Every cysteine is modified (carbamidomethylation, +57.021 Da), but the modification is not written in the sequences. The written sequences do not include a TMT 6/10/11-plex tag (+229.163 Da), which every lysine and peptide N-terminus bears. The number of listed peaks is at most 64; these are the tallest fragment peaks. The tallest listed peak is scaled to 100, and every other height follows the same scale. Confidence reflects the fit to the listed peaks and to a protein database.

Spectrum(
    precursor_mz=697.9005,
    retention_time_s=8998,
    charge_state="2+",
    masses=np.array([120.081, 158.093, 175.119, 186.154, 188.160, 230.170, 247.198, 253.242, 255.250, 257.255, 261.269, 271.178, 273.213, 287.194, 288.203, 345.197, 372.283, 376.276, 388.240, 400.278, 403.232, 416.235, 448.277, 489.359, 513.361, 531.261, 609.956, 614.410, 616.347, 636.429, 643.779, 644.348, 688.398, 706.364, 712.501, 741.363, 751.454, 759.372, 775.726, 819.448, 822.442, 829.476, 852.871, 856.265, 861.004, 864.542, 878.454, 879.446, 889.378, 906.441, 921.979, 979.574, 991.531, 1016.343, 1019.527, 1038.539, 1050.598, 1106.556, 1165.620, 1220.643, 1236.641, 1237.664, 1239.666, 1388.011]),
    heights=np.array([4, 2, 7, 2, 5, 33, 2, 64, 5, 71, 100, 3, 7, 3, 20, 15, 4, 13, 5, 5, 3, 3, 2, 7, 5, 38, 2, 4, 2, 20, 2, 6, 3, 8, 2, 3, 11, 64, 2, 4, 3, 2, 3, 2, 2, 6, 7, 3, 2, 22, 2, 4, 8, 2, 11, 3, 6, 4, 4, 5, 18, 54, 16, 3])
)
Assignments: 376.276 is y1, 489.359 is y2, 636.429 is y3, 751.454 is y4, 864.542 is y5, 979.574 is y6, 1050.598 is y7, 345.197 is b1, 416.235 is b2, 531.261 is b3, 644.348 is b4, 759.372 is b5, 906.441 is b6, 1019.527 is b7, 741.363 is b5-18, 388.240 is a2, 616.347 is a4, 120.081 is immonium F, 230.170 is cleaved tag
Sequence: DADLDFLK
How sure: near certain
PTMs: only the fixed ones
Molecular formula: C58[13C]8H105N11[15N]2O19
Monoisotopic mass: 1393.7859 Da
Precursor mass error: +0.4 ppm
Backbone bonds with an ion: 7 of 7
Protein's organism: Mytilus galloprovincialis
Measured neutral mass: 1393.786 Da
Order not fixed by the main ion series: none
Likely co-fragmented peptide: GLITFDDDLR/2 at m/z 697.38, with 175.119 is y1, 288.203 is y2, 400.278 is b2, 403.232 is y3, 513.361 is b3, 614.410 is b4, 991.531 is b7, 1106.556 is b8

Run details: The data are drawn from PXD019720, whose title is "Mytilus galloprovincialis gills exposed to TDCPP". In terms of species, the sample is from Mytilus galloprovincialis. Sample details: run type: fraction series; material: gills; mixed conditions: control, solvent control (acetone) and TDCPP 10 µg/L at 7 and 28 days; extract: high pH reversed-phase peptide fraction; fraction: fraction 3. Protein digestion was performed with trypsin. The peptides were measured on LTQ Orbitrap Elite.